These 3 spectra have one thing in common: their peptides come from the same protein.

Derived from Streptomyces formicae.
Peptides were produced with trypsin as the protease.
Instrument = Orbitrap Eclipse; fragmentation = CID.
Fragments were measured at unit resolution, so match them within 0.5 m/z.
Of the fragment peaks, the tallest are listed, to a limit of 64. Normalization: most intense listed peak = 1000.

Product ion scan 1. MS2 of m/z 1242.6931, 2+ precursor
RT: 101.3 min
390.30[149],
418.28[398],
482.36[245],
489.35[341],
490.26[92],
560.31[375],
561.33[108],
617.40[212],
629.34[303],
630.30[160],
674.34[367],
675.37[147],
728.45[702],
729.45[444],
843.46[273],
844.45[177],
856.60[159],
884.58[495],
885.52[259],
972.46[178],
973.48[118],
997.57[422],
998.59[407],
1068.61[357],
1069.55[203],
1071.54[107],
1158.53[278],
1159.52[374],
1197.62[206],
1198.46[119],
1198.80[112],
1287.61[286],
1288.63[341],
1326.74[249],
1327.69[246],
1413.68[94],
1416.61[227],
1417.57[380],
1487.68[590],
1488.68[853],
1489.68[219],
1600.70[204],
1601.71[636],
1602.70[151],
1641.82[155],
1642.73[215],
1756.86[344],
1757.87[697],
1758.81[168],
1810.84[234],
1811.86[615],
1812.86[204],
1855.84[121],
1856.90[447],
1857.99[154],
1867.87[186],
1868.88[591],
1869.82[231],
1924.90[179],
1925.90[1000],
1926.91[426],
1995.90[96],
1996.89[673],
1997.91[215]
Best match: (tmtpro)-IAAGGPILAEESVEDVFPLPR - almost certain, 99%
Peak identities:
- 482.36: y4
- 629.34: y5 +F
- 728.45: y6 +V
- 843.46: y7 +D
- 972.46: y8 +E
- 1071.54: y9 +V
- 1158.53: y10 +S
- 1287.61: y11 +E
- 1416.61: y12 +E
- 1487.68: y13 +A
- 1600.70: y14 +L
- 1810.84: y16 +PI
- 1867.87: y17 +G
- 1924.90: y18 +G
- 1995.90: y19 +A
- 418.28: b1 +(tmtpro)-I
- 489.35: b2 +A
- 560.31: b3 +A
- 617.40: b4 +G
- 674.34: b5 +G
- 884.58: b7 +PI
- 997.57: b8 +L
- 1068.61: b9 +A
- 1197.62: b10 +E
- 1326.74: b11 +E
- 1413.68: b12 +S
- 1641.82: b14 +VE
- 1756.86: b15 +D
- 1855.84: b16 +V
- 390.30: a1
- 856.60: a7
- 490.26: b2 13C
- 561.33: b3 13C
- 630.30: y5 13C
- 675.37: b5 13C
- 844.45: y7 13C
- 885.52: b7 13C
- 973.48: y8 13C
- 1069.55: b9 13C
- 1198.46: b10 13C
- 1327.69: b11 13C

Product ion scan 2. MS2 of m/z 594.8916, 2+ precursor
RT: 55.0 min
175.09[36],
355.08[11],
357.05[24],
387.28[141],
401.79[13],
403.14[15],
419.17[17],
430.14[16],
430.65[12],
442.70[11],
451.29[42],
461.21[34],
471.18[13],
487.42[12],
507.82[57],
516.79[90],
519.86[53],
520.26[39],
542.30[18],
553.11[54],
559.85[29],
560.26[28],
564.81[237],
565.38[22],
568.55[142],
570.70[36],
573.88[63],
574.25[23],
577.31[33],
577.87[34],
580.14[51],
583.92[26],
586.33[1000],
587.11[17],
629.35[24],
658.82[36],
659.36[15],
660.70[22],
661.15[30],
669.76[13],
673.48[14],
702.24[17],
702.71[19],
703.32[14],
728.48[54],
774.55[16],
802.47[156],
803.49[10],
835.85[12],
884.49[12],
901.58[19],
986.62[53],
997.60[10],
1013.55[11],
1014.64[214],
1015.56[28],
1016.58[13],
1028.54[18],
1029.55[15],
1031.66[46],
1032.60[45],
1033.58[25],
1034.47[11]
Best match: (tmtpro)-RVIEVIR - almost certain, 99%
Peak identities:
- 175.09: y1 +R
- 387.28: y3 +VI
- 629.35: y5 +IE
- 728.48: y6 +V
- 461.21: b1 +(tmtpro)-R
- 560.26: b2 +V
- 802.47: b4 +IE
- 1014.64: b6 +VI
- 986.62: a6
- 586.33: precursor-H2O++
- 803.49: b4 13C
- 1015.56: b6 13C

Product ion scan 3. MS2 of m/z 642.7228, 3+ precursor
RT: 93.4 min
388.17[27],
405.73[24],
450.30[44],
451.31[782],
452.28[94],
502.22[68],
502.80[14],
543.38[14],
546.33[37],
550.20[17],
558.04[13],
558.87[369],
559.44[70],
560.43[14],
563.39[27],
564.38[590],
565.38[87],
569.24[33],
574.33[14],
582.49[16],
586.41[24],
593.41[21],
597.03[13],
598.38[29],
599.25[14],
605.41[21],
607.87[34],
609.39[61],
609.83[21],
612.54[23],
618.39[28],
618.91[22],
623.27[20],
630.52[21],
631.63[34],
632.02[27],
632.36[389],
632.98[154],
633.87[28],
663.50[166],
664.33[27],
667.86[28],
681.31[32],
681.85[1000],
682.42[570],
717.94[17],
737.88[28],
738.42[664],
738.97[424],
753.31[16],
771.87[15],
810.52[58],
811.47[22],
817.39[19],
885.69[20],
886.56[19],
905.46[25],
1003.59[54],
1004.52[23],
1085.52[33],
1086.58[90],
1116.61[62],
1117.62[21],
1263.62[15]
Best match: (tmtpro)-QLVGDGELFVLK(tmtpro) - almost certain, 99%
Peak identities:
- 451.31: y1 +K(tmtpro)
- 564.38: y2 +L
- 663.50: y3 +V
- 810.52: y4 +F
- 405.73: y4++
- 1003.59: b7
- 502.22: b7++
- 1116.61: b8 +L
- 558.87: b8++
- 632.36: b9++ +F
- 681.85: b10++ +V
- 738.42: b11++ +L
- 452.28: y1 13C
- 565.38: y2 13C
- 664.33: y3 13C
- 811.47: y4 13C
- 1004.52: b7 13C
- 1117.62: b8 13C

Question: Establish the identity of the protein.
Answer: LexA repressor (lexA, A0ABY3WJ14).

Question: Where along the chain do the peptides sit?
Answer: RVIEVIR (63-69), IAAGGPILAEESVEDVFPLPR (149-169), QLVGDGELFVLK (170-181).

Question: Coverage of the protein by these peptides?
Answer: The peptides cover 40 of the 262 residues, i.e. 15%.